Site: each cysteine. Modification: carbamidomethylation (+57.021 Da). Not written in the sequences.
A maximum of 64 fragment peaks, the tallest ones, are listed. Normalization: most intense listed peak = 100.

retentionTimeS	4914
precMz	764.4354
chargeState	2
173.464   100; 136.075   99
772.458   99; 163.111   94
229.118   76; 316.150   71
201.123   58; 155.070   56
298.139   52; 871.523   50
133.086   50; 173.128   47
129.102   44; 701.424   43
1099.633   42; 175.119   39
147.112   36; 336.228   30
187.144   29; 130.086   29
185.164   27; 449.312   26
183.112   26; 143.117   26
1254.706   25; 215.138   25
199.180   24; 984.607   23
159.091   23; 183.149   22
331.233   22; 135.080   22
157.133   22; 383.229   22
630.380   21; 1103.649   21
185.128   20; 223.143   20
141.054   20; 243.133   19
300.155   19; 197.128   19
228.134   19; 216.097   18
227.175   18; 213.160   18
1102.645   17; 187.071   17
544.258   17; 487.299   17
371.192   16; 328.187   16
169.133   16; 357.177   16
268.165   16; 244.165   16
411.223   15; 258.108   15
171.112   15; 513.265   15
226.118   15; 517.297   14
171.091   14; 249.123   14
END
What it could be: {"LDSIDLVAALADALK": "50%", "IDSIDLVAALADALK": "50%"}
Leucine and isoleucine cannot be told apart here.
Measured neutral mass: 1526.856 Da
Identified fragments, taking the likeliest candidate: 129.102 y1-H2O, 130.086 y1-NH3, 147.112 y1, 201.123 a2, 229.118 b2, 258.108 int. ADA, 298.139 b3-H2O, 300.155 int. LAD, 316.150 b3, 328.187 int. DLV, 331.233 y3, 371.192 int. ALAD, 411.223 b4-H2O, 517.297 y5, 544.258 b5, 630.380 y6, 701.424 y7, 772.458 y8, 871.523 y9, 984.607 y10, 1099.633 y11

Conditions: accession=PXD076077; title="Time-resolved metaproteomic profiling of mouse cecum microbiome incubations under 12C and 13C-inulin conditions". Proteins were digested with trypsin. Instrument used: Orbitrap Fusion. Fragmentation used: HCD.